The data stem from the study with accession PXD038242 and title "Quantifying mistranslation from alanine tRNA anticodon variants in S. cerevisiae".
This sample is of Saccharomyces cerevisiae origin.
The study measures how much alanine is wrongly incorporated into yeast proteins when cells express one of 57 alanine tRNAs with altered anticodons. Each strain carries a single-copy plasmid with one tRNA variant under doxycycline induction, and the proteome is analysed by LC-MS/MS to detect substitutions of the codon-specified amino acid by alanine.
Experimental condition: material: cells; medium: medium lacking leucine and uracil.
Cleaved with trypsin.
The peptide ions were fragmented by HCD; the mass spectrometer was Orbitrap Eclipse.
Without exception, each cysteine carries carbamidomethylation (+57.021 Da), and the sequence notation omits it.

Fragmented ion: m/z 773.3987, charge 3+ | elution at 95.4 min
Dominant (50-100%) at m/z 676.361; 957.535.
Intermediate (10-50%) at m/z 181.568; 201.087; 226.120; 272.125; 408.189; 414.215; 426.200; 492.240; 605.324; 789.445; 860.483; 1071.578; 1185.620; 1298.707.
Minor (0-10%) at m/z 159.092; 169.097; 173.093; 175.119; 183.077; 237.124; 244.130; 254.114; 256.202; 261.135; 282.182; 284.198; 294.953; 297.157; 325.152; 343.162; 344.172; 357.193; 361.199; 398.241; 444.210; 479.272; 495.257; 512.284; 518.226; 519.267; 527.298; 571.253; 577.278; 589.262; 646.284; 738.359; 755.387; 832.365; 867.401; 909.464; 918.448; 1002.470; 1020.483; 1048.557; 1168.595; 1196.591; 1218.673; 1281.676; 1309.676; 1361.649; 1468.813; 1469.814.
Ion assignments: 159.092 Imm-W, 169.097 internal-PA, 173.093 a2, 175.119 y1, 183.077 b2-H2O, 201.087 b2, 244.130 a3, 254.114 b3-H2O, 256.202 internal-K[Acetyl]L-CO, 272.125 b3, 282.182 internal-PAI, 284.198 internal-K[Acetyl]L, 325.152 b4-H2O, 343.162 b4, 344.172 y2-NH3, 357.193 internal-WK[Acetyl], 361.199 y2, 398.241 internal-K[Acetyl]LN, 414.215 internal-GWK[Acetyl], 426.200 b5-H2O, 444.210 b5, 479.272 y8++, 492.240 y3, 512.284 internal-K[Acetyl]LNN, 527.298 internal-GWK[Acetyl]L, 577.278 internal-YGWK[Acetyl], 589.262 b6-H2O, 605.324 y4, 646.284 b7-H2O, 676.361 y5, 789.445 y6, 832.365 b8-H2O, 860.483 y7, 957.535 y8, 1002.470 b9-H2O, 1020.483 b9, 1071.578 y9, 1168.595 y10-NH3, 1185.620 y10, 1281.676 y11-NH3, 1298.707 y11, 1361.649 b12, 1468.813 y12, 1469.814 y12 isotope
Leading candidate: EAAATYGWK[Acetyl]LNNPAIALMWR [99%]
Chemical formula: C107H160N28O28S
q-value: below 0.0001
Organism: Saccharomyces cerevisiae
Measured neutral mass: 2317.174 Da
Order not fixed by the main ion series: E1-A2, Y6-W8